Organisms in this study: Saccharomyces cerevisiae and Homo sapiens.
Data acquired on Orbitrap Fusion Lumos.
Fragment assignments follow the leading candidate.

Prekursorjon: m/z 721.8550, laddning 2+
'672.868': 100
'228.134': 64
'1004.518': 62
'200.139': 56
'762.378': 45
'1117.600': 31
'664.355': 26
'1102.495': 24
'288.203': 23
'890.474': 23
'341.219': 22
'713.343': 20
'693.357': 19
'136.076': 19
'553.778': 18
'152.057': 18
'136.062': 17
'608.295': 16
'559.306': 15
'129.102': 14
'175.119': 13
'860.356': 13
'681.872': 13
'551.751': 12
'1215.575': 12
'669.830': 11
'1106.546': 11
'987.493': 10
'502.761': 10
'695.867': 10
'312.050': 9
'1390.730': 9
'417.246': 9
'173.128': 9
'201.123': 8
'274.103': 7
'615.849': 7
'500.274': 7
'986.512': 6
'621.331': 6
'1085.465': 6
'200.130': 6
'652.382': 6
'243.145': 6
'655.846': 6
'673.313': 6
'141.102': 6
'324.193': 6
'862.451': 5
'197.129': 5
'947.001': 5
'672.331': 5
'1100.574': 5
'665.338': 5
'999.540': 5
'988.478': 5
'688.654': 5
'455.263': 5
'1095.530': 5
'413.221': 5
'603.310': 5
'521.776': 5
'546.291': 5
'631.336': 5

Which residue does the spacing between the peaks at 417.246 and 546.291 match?
Gap of 129.045 observed, consistent with residue mass 129.043 for glutamate (E).

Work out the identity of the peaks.
175.119,y1
288.203,y2
417.246,y3
546.291,y4
693.357,y5
860.356,y6
1102.495,y8
551.751,y8²⁺
1215.575,y9
608.295,y9²⁺
228.134,b2
341.219,b3
455.263,b4
762.378,y6-H3PO4
890.474,y7-H3PO4
1004.518,y8-H3PO4
1085.465,y8-NH3
502.761,y8-H3PO4²⁺
1117.600,y9-H3PO4
559.306,y9-H3PO4²⁺
615.849,y10-H3PO4²⁺
324.193,b3-NH3
652.382,b6-H3PO4
200.139,a2
672.868,precursor-H3PO4²⁺
713.343,precursor-NH3²⁺
243.145,int(NK)

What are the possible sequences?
{"NLINKS(ph)FEELR": 0.99}

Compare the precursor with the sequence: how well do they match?
Referenced to the computed m/z of 721.8556, the error is -0.8 ppm.

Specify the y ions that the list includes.
y1, y2, y3, y4, y5, y6, y8 and y9.

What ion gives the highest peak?
Peak at m/z 672.868, assigned precursor-H3PO4²⁺: the whole peptide after loss of phosphoric acid.